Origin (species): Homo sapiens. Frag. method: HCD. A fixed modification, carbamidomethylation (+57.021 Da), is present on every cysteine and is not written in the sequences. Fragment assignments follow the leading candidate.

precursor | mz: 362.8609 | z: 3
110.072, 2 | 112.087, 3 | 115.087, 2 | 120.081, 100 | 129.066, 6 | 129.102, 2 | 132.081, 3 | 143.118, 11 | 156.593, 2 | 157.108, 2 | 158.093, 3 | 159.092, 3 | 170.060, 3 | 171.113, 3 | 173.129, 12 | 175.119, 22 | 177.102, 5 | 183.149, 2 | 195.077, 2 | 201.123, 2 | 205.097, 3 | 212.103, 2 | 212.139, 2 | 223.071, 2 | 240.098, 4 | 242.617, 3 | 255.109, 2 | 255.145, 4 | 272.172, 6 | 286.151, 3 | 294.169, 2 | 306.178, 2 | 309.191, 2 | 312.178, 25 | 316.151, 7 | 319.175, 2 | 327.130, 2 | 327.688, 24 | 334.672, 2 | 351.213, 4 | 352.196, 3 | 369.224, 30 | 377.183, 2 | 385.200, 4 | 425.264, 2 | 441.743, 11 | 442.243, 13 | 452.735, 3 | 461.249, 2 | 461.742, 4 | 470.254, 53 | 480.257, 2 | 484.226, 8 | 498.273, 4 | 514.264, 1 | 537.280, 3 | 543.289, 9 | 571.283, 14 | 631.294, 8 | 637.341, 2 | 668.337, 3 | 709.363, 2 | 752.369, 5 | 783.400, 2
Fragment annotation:
- 175.12: y1 +R
- 272.17: y2 +P
- 369.22: y3 +P
- 327.69: y5^2 +RE
- 385.20: y6^2 +D
- 441.74: y7^2 +L
- 470.25: y8^2 +G
- 205.10: b2 +FG
- 157.11: y1-H2O
- 158.09: y1-NH3
- 255.15: y2-NH3
- 351.21: y3-H2O
- 352.20: y3-NH3
- 480.26: y4-H2O
- 637.34: y5-NH3
- 319.18: y5-NH3^2
- 752.37: y6-NH3
- 461.25: y8-H2O^2
- 461.74: y8-NH3^2
- 286.15: b5-H2O^2
- 177.10: a2
- 143.12: int GL-CO
- 171.11: int GL
- 442.24: int GLDR
- 514.26: int LDRE
- 112.09: immonium R-NH3
- 120.08: immonium F
First choice: FGLDREPPR
Certainty: 0.99
Could also be: -
Elemental formula: C48H75N15O14; Theoretical neutral mass: 1085.5618 Da; Bonds covered: 7 of 8; Protein's organism: Homo sapiens; Order taken from the database: R5-E6